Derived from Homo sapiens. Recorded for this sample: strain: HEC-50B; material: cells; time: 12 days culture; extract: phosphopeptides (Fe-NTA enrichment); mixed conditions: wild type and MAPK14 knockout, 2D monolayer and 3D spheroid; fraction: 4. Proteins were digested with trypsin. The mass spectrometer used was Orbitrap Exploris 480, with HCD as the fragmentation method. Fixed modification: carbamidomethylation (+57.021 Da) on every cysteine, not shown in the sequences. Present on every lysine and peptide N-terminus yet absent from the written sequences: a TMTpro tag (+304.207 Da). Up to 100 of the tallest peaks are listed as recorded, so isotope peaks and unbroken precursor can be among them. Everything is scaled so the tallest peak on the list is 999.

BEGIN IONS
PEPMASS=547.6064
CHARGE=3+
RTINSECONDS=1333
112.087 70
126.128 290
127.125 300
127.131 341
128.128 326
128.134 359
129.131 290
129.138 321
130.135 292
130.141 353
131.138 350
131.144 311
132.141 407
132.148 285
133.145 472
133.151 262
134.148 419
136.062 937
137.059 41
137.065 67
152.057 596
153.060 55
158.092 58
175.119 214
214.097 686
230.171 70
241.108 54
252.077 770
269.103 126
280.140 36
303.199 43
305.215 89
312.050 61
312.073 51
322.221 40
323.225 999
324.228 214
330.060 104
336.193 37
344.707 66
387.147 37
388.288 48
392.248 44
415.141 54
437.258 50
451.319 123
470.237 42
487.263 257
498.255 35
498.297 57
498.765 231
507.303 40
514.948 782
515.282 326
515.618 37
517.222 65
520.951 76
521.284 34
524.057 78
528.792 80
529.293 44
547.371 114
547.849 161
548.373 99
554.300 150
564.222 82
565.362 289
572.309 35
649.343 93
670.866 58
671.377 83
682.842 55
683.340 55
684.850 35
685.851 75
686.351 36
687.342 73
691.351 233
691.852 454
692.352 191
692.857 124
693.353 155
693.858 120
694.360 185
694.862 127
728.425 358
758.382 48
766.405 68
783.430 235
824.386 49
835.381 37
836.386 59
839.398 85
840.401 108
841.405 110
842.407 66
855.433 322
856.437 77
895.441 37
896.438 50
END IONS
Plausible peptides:
1. SAS[+79.9663]RPAAEPSGAR (0.90)
2. S[+79.9663]ASRPAAEPSGAR (0.10)
The site of the modification is ambiguous.
Modifications: phosphorylation on S3
Chemical formula: C58[13C]7H111N20[15N]2O25P
Error: -1.8 ppm
Share of listed intensity explained: 45%
Bonds covered: 6 of 12
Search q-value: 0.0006
Precursor neutral mass: 1639.797 Da
Ion assignments for the leading candidate: 112.087 (imm R-NH3), 126.128 (tag reporter), 127.125 (tag reporter), 127.131 (tag reporter), 128.128 (tag reporter), 128.134 (tag reporter), 129.131 (tag reporter), 129.138 (tag reporter), 130.135 (tag reporter), 130.141 (tag reporter), 131.138 (tag reporter), 131.144 (tag reporter), 132.141 (tag reporter), 132.148 (tag reporter), 133.145 (tag reporter), 133.151 (tag reporter), 134.148 (tag reporter), 158.092 (y1-NH3+), 175.119 (y1+), 305.215 (tag ion), 344.707 (b4-H3PO4++), 392.248 (b1+), 470.237 (y5-NH3+), 487.263 (y5+), 514.948 (prec-H3PO4+++), 515.282 (prec-H3PO4+++ isotope), 515.618 (prec-H3PO4+++ 2nd isotope), 528.792 (b8-H3PO4++), 529.293 (b8-H3PO4++ isotope), 649.343 (b11-H3PO4++), 687.342 (y7+), 758.382 (y8+), 855.433 (y9+), 856.437 (y9+ isotope)